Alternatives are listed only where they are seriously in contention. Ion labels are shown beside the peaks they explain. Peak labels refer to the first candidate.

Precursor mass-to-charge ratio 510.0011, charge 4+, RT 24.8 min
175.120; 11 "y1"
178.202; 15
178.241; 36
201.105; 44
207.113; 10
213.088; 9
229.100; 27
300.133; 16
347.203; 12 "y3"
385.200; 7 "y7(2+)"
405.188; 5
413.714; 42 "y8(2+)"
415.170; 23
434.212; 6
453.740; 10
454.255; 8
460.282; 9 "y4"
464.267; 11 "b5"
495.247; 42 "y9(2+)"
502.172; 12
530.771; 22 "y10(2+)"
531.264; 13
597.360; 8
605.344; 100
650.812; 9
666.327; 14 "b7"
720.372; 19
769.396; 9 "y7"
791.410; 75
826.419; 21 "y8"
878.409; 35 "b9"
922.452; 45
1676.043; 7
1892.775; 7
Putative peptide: GGLHVDSPDVAYGGDHITAR - 0.99
Modified residues: none; Chemical formula: C87H133N27O30; Precursor mass error: +2.0 ppm; Intensity explained: 32%; Protein match: Uncharacterized protein (I4F81_008715, A0ACC3C885); Neutral mass: 2035.975 Da; Peptide ends: one end was not made by the enzyme; Residues the ladder does not order: G1-V5, D6-S7, P8-D9, G14-H16, T18-A19

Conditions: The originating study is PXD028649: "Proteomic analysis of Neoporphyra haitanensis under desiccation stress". This one is from Pyropia haitanensis. The digest was prepared with trypsin. Fragmentation: HCD; instrument: Orbitrap Fusion Lumos.